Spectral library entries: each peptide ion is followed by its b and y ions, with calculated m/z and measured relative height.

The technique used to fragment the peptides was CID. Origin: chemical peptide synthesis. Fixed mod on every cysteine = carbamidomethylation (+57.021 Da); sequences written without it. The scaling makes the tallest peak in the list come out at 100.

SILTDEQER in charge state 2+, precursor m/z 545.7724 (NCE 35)
175.119	2	y1
201.123	25	b2
304.162	5	y2
314.207	19	b3
338.648	1	y5^2
389.172	1	y6^2
415.255	13	b4
432.220	6	y3
445.714	92	y7^2
502.256	2	y8^2
530.282	6	b5
561.263	11	y4
659.325	3	b6
676.290	36	y5
777.337	75	y6
787.383	3	b7
890.421	100	y7
916.426	4	b8
1003.505	1	y8

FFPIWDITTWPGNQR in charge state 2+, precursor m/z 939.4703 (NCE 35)
295.144	1	b2
303.178	1	y2
392.197	1	b3
417.220	1	y3
474.242	2	y4
480.238	1	y8^2
505.281	2	b4
536.780	1	y9^2
571.295	100	y5
594.294	1	y10^2
687.333	1	y11^2
691.360	5	b5
757.374	39	y6
792.402	56	y13^2
806.387	3	b6
858.422	17	y7
865.936	2	y14^2
919.471	11	b7
959.469	22	y8
1020.519	8	b8
1072.553	7	y9
1121.567	13	b9
1187.580	10	y10
1307.646	36	b10
1373.660	12	y11
1404.699	1	b11
1461.720	1	b12
1486.744	1	y12
1575.763	1	b13
1583.797	3	y13
1703.822	1	b14
1730.865	1	y14

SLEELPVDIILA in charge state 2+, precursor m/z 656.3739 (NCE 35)
201.123	2	b2
203.139	6	y2
316.223	3	y3
330.166	3	b3
429.307	5	y4
459.209	7	b4
544.334	12	y5
572.293	69	b5
643.403	2	y6
669.345	1	b6
740.455	100	y7
768.414	9	b7
853.539	7	y8
883.441	3	b8
982.582	2	y9
996.525	10	b9
1109.609	28	b10
1111.625	1	y10
1222.693	1	b11